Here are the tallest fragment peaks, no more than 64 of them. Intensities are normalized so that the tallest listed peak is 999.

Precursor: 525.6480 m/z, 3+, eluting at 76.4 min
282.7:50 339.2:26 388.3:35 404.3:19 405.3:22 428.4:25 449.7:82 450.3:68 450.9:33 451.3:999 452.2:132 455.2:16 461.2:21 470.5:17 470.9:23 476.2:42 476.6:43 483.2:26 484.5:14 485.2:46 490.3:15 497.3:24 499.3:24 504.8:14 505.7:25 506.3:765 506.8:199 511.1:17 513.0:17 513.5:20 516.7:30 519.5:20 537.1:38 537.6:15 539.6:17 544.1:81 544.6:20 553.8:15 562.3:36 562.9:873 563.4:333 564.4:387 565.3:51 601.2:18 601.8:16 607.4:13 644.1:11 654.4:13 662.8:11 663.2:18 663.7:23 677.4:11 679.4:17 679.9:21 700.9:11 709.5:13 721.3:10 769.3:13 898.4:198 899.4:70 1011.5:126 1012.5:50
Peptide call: (tmtpro)-VSYDELLK(tmtpro)
How sure: firm, 99%
PTMs: a TMTpro tag on the N-terminus and a TMTpro tag on K8
Elemental formula: C60[13C]14H121N11[15N]4O21
Monoisotopic mass: 1573.9213 Da
Precursor mass error: +0.6 ppm
Explained intensity: 71%
Bonds covered: 4 of 7
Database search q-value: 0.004
Observed mass: 1573.922 Da
Peak labels: 451.3 y1, 564.4 y2, 282.7 y2++, 339.2 y3++, 461.2 y5++, 898.4 b5, 449.7 b5++, 1011.5 b6, 506.3 b6++, 562.9 b7++, 497.3 b6-H2O++, 452.2 y1 isotope, 565.3 y2 isotope, 899.4 b5 isotope, 1012.5 b6 isotope

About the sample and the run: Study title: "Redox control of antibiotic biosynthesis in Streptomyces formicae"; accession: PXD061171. Source organism: Streptomyces formicae. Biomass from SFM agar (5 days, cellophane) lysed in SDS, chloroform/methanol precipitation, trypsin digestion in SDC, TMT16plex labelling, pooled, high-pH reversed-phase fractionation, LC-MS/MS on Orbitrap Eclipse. Sample details: material: whole-cell biomass; medium: SFM agar; time: 5 days growth. Proteins were cut into peptides with trypsin. Spectra from Orbitrap Eclipse, fragmentation method CID. Fragments were measured at unit resolution, so match them within 0.5 m/z.